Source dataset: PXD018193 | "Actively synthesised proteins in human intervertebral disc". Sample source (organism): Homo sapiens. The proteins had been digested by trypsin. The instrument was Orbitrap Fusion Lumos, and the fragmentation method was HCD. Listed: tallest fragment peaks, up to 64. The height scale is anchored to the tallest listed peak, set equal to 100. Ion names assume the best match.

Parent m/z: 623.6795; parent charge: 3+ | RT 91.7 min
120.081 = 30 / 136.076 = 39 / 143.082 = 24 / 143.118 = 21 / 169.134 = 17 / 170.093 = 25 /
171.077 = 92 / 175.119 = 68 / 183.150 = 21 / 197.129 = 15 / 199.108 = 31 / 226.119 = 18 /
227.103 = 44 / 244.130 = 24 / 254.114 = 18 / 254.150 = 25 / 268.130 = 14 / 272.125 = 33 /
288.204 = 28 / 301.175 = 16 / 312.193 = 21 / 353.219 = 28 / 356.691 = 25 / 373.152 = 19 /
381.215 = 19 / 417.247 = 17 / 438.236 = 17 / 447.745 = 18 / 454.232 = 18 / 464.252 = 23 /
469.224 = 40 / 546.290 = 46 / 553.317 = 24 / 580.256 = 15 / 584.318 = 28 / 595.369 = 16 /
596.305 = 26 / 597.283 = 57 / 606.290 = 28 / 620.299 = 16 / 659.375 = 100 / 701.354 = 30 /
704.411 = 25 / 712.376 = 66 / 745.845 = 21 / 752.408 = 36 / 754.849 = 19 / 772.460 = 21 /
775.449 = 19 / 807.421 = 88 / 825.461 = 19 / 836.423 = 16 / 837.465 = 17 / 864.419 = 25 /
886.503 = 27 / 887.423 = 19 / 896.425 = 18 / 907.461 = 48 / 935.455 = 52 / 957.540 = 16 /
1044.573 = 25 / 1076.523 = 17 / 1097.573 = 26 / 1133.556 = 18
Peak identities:
175.119	y1
288.204	y2
417.247	y3
546.290	y4
659.375	y5
772.460	y6
886.503	y7
957.540	y8
1044.573	y9
584.318	b4
712.376	b5
356.691	b5 2+
825.461	b6
1097.573	b9
447.745	b7-H2O 2+
143.118	a1
First choice: [+57.0215]-IREQQLSANIIEELR (tentative, 60%); IRE[+57.0215]QQLSANIIEELR (doubtful, 5%)